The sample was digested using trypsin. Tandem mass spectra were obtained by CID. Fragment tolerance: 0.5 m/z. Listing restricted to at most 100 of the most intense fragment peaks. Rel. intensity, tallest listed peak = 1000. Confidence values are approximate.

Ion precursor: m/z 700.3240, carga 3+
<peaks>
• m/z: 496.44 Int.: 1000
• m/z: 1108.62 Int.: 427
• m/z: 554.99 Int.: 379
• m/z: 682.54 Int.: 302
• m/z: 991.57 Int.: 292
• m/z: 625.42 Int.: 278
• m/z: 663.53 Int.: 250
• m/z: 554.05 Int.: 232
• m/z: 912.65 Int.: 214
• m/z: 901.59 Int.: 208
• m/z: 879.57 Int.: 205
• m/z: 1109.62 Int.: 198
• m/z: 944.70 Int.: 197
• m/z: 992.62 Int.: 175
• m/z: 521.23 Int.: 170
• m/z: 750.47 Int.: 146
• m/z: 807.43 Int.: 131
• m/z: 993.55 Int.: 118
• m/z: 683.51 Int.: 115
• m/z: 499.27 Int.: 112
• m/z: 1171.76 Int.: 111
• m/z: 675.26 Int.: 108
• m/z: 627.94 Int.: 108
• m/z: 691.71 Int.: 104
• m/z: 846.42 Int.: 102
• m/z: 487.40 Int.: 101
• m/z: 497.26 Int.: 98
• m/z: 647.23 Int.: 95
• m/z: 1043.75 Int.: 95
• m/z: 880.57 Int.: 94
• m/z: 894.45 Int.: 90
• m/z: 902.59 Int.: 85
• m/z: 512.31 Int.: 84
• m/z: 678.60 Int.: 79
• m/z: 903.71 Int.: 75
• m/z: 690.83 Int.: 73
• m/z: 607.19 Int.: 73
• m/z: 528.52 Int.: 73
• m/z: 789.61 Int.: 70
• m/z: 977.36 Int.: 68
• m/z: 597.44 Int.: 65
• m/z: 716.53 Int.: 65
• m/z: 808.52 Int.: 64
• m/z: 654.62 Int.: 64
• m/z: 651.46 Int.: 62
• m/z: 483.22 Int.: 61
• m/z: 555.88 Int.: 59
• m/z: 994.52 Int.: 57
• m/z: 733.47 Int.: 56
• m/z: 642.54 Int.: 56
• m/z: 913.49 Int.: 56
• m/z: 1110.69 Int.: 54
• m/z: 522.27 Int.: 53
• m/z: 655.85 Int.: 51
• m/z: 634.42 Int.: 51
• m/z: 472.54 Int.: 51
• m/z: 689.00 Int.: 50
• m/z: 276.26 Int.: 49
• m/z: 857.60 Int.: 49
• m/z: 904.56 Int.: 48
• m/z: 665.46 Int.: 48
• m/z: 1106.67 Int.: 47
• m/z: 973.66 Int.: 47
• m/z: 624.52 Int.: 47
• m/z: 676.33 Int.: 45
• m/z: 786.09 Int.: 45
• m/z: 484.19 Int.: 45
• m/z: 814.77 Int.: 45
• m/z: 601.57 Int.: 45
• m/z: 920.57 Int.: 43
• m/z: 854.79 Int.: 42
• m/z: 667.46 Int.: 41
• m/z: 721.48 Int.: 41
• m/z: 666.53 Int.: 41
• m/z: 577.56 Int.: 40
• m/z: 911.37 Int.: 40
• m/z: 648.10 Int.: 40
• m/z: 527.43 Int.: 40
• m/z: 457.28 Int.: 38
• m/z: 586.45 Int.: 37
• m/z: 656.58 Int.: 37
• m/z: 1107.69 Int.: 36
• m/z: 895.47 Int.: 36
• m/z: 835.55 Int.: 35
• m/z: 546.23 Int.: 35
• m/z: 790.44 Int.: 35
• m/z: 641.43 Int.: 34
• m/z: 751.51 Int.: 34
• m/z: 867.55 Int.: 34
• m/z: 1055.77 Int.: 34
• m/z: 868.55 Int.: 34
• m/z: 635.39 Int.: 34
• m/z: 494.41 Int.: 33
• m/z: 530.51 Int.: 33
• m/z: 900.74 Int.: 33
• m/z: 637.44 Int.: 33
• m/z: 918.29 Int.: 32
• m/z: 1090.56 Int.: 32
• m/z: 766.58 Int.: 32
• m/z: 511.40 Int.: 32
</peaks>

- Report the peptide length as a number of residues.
  It has 19 residues.

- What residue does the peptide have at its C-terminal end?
  K (lysine).

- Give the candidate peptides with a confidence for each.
  1) LKDDGPYGFDPSGPVYDEK (confidence 99%)

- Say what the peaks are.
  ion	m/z
y2	276.26
y9-H2O++	487.40
y9++	496.44
b5-NH3	512.31
y10++	554.05
b10++	554.99
b13++	675.26
y6	750.47
y6 iso1	751.51
y7	807.43
y7 iso1	808.52
b8	846.42
y8	894.45
y8 iso1	895.47
b17++	912.65
y9	991.57
y9 iso1	992.62
b10-H2O	1090.56
b10	1108.62
b10 iso1	1109.62

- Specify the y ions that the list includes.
  y2, y6, y7, y8, y9 and y10.